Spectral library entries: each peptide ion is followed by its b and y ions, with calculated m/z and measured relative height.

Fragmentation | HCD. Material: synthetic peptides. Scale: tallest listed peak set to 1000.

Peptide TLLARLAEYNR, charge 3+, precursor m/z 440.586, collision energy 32
175.119 / 110 <y1>, 215.139 / 110 <b2>, 452.225 / 70 <y3>, 461.249 / 20 <y7++>, 496.767 / 180 <y8++>, 553.309 / 1000 <y9++>, 581.268 / 20 <y4>, 609.851 / 130 <y10++>,
652.305 / 50 <y5>, 765.389 / 50 <y6>

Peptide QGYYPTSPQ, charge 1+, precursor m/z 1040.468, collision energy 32
147.076 / 90 <y1>, 186.087 / 70 <b2>, 244.129 / 1000 <y2>, 331.161 / 290 <y3>, 349.151 / 430 <b3>, 432.209 / 10 <y4>, 512.214 / 80 <b4>, 529.262 / 500 <y5>,
609.267 / 10 <b5>, 692.325 / 130 <y6>, 710.314 / 10 <b6>, 797.346 / 30 <b7>

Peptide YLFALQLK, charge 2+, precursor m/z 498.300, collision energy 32
147.113 / 30 <y1>, 260.197 / 110 <y2>, 277.155 / 270 <b2>, 360.226 / 20 <y6++>, 388.255 / 110 <y3>, 424.223 / 20 <b3>, 501.340 / 200 <y4>, 572.377 / 300 <y5>,
719.445 / 1000 <y6>, 832.529 / 130 <y7>

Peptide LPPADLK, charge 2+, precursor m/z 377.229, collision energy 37
147.113 / 625 <y1>, 211.144 / 125 <b2>, 260.197 / 1000 <y2>, 272.160 / 100 <y5++>, 320.687 / 75 <y6++>, 375.224 / 275 <y3>, 446.261 / 200 <y4>, 494.261 / 50 <b5>,
543.314 / 875 <y5>, 640.366 / 150 <y6>